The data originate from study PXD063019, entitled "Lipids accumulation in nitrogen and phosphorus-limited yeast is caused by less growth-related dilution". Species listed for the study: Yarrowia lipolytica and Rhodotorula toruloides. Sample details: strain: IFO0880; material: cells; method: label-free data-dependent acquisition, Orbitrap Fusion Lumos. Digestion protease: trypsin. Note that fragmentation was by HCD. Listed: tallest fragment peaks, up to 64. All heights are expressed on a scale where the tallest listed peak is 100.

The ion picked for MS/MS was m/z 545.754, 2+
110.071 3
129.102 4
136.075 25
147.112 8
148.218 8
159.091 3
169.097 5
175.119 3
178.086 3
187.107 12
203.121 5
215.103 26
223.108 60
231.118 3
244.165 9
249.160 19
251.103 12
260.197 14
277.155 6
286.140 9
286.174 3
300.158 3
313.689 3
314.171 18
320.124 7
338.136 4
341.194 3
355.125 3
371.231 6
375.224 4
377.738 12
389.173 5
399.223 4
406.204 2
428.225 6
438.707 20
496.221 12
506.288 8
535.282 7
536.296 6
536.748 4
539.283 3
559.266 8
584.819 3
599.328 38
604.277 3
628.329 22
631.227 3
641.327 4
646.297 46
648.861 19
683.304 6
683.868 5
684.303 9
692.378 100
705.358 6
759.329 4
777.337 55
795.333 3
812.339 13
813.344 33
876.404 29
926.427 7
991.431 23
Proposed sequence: VDVMSMSGHK
Chance of being right: 0.99
Other contenders: none in contention
Formula: C44H75N13O15S2
Explained intensity: 35%
Bonds covered: 8 of 9
Stretches of unproven order: G8-H9
Matched peaks:
110.071 3 imm(H)
129.102 4 y(1)-H2O
136.075 25 ?
147.112 8 y(1)
148.218 8 ?
159.091 3 ?
169.097 5 ?
175.119 3 ?
178.086 3 ?
187.107 12 a(2)
203.121 5 ?
215.103 26 b(2)
223.108 60 ?
231.118 3 ?
244.165 9 ?
249.160 19 ?
251.103 12 ?
260.197 14 ?
277.155 6 ?
286.140 9 ?
286.174 3 a(3)
300.158 3 ?
313.689 3 ?
314.171 18 b(3)
320.124 7 ?
338.136 4 ?
341.194 3 y(3)
355.125 3 ?
371.231 6 ?
375.224 4 ?
377.738 12 ?
389.173 5 y(7)(2+)
399.223 4 ?
406.204 2 ?
428.225 6 y(4)
438.707 20 y(8)(2+)
496.221 12 y(9)(2+)
506.288 8 ?
535.282 7 ?
536.296 6 ?
536.748 4 p-H2O(2+)
539.283 3 ?
559.266 8 y(5)
584.819 3 ?
599.328 38 ?
604.277 3 ?
628.329 22 ?
631.227 3 ?
641.327 4 ?
646.297 46 y(6)
648.861 19 ?
683.304 6 ?
683.868 5 ?
684.303 9 ?
692.378 100 ?
705.358 6 ?
759.329 4 y(7)-H2O
777.337 55 y(7)
795.333 3 ?
812.339 13 ?
813.344 33 ?
876.404 29 y(8)
926.427 7 ?
991.431 23 y(9)